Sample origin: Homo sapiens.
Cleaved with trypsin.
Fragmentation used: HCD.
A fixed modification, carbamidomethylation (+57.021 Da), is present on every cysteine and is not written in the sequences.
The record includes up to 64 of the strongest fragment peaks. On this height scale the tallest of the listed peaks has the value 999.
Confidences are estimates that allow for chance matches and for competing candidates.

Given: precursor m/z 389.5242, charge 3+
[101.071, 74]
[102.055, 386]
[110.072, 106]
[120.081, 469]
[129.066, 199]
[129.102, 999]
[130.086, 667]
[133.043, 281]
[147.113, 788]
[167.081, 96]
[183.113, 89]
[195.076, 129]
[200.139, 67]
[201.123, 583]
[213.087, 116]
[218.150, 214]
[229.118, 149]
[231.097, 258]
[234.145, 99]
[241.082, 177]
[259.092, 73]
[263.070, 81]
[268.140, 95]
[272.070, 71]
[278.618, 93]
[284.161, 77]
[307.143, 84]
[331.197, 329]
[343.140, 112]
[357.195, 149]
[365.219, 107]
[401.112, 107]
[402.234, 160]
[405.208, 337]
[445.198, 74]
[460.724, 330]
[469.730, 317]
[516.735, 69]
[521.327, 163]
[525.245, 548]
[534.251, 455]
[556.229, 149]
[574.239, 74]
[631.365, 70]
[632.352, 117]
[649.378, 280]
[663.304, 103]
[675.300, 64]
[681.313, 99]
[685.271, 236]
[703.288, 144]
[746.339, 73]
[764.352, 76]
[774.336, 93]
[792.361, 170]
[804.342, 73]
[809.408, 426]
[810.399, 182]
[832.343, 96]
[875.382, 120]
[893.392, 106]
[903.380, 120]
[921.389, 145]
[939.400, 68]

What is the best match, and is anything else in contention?
VEECQRFAK (0.99)

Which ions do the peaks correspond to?
101.07 is Imm-Q, 102.06 is Imm-E, 120.08 is Imm-F, 129.10 is y1-H2O, 130.09 is y1-NH3, 133.04 is Imm-C(cam), 147.11 is y1, 183.11 is y3 2+, 200.14 is y2-H2O, 201.12 is a2, 218.15 is y2, 229.12 is b2, 231.10 is int. EE-CO, 241.08 is int. EE-H2O, 259.09 is int. EE, 365.22 is y3, 405.21 is y6 2+, 445.20 is int. CQR, 460.72 is y7-H2O 2+, 469.73 is y7 2+, 525.25 is y8-H2O 2+, 534.25 is y8 2+, 574.24 is int. ECQR, 632.35 is y5-NH3, 649.38 is y5, 809.41 is y6

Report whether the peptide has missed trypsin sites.
1, on the C-terminal side of R6.